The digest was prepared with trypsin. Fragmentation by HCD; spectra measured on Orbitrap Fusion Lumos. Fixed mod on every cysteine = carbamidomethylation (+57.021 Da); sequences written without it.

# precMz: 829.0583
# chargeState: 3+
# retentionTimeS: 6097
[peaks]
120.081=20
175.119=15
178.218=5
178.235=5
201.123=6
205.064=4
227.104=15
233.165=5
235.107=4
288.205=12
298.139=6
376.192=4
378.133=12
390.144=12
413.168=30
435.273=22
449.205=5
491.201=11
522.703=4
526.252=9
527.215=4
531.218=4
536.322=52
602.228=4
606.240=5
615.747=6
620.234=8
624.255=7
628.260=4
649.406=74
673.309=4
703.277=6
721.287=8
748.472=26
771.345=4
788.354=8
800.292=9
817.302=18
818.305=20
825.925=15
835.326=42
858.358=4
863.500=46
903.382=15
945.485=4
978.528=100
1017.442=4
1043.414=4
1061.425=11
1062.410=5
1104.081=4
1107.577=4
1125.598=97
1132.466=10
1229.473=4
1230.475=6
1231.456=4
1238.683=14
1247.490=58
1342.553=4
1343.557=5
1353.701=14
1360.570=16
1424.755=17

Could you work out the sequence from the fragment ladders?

Precursor at m/z 829.0583 and 3+, hence neutral mass 2484.153 Da.

y ions: C-terminus first, starting mass water plus a proton (19.018):
y1 175.119: +156.101 = R
y2 288.205: +113.086 = L/I
y3 435.273: +147.068 = F
y4 536.322: +101.049 = T
y5 649.406: +113.084 = L/I
y6 748.472: +99.066 = V
y7 863.500: +115.028 = D
y8 978.528: +115.028 = D
y9 1125.598: +147.070 = F
y10 1238.683: +113.085 = L/I
y11 1353.701: +115.018 = D
y12 1424.755: +71.054 = A
The gap from the last y ion to the whole peptide (MH+) is 1060.41, which corresponds to unidentified residues

b series, N-terminal residue first, counted from a proton (1.007):
b2 205.064: +204.057 = a gap that could be G + M(+15.99)
b4 390.144: +185.080 = a gap that could be A + N, or G + Q
b5 491.201: +101.057 = T
b6 620.234: +129.033 = E
b7 721.287: +101.053 = T
b8 835.326: +114.039 = N
b10 1061.425: +226.099 = a gap that could be E + P
b11 1132.466: +71.041 = A
b12 1247.490: +115.024 = D
b13 1360.570: +113.080 = L/I

Combined: (204.057 Da)(185.080 Da)TETN(226.099 Da)ADLFDDVLTFLR. These steps give only the mass of each gap. Mass does not tell L from I, so L stands for either.

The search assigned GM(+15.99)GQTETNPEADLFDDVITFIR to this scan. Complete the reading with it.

- GM(+15.99): calculated 204.057, observed 204.057
- GQ: calculated 185.080, observed 185.080
- PE: calculated 226.095, observed 226.099
Peptide mass: 2484.148 Da (calculated).

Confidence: 0.99
What each peak is: imm F 120.081; y1 175.119; b2 205.064; int PE 227.104; y2 288.205; int PEA 298.139; int FDD 378.133; b4 390.144; int PEAD 413.168; y3 435.273; b5 491.201; int PEADL 526.252; y4 536.322; b6-H2O 602.228; b6 620.234; y5 649.406; b7-H2O 703.277; b7 721.287; y6 748.472; b8-NH3 818.305; y14++ 825.925; b8 835.326; y7 863.500; y8 978.528; b10-H2O 1043.414; b10 1061.425; y9-H2O 1107.577; y9 1125.598; b11 1132.466; b12-H2O 1229.473; b12-NH3 1230.475; y10 1238.683; b12 1247.490; b13-H2O 1342.553; b13-NH3 1343.557; y11 1353.701; b13 1360.570; y12 1424.755